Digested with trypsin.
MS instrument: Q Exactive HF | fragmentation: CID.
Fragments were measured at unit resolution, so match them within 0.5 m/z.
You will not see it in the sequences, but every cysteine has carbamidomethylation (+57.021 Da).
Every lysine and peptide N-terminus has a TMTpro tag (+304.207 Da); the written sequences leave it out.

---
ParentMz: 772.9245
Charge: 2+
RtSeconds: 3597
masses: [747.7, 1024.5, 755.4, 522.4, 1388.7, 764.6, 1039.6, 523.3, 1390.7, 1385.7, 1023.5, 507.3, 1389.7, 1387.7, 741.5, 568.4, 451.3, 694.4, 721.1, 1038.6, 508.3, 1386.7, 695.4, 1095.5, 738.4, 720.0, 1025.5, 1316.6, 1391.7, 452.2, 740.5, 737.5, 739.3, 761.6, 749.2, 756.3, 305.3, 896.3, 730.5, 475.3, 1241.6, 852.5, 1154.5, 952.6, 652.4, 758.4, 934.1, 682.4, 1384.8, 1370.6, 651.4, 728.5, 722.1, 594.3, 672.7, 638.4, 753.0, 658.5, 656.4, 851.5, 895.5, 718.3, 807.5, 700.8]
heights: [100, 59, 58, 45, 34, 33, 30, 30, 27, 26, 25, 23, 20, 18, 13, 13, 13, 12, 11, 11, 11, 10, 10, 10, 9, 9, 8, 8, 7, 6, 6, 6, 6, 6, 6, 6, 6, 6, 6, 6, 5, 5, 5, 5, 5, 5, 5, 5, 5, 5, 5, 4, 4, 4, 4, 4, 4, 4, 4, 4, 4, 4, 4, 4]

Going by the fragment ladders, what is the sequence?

The precursor ion (m/z 772.9245, charge 2+) has a neutral mass of 1543.834 Da.

Here is the y series, read from the C-terminus and starting from water plus a proton (19.018):
y1 451.3: +432.3 = K(+304.21)
y2 522.4: +71.1 = A
y4 694.4: +172.0 = a gap that may be A + T, or D + G (this step gives no order)
y5 807.5: +113.1 = L/I
y 1038.6: +231.1 = a gap that may be A + C(+57.02) (this step gives no order)
The last y ion falls 506.2 short of MH+, which corresponds to a gap that may be A + M, or D + S, or T + T, after taking off the terminal +304.21 (this step gives no order)

The b-ion series, read from the N-terminus, with a start of 1.007 (one proton):
b2 507.3: +506.3 = a gap that may be A + M, or D + S, or T + T, after taking off the terminal +304.21 (this step gives no order)
b3 594.3: +87.0 = S
b4 651.4: +57.1 = G
b5 738.4: +87.0 = S
b6 851.5: +113.1 = L/I
b8 1023.5: +172.0 = a gap that may be A + T, or D + G (this step gives no order)
Whole peptide (MH+, less water) minus the last b ion: 503.3 = a gap that may be A + K(+304.21) (this step gives no order)

Sequence with mass gaps: [506.3 Da]SGSL[172.0 Da]AK. L is written for L/I.

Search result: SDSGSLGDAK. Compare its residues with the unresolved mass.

The gap of 506.3 is (+304.21)-SD, calculated 506.266.
The gap of 172.0 is GD, calculated 172.048.
Whole peptide: calculated 1543.834 Da, measured 1543.834.

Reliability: 0.99
Peak identities:
- 451.3: y1
- 507.3: b2
- 508.3: b2 isotope
- 522.4: y2
- 568.4: y9-H2O²⁺
- 594.3: b3
- 651.4: b4
- 694.4: y4
- 738.4: b5
- 807.5: y5
- 851.5: b6
- 1023.5: b8
- 1038.6: y8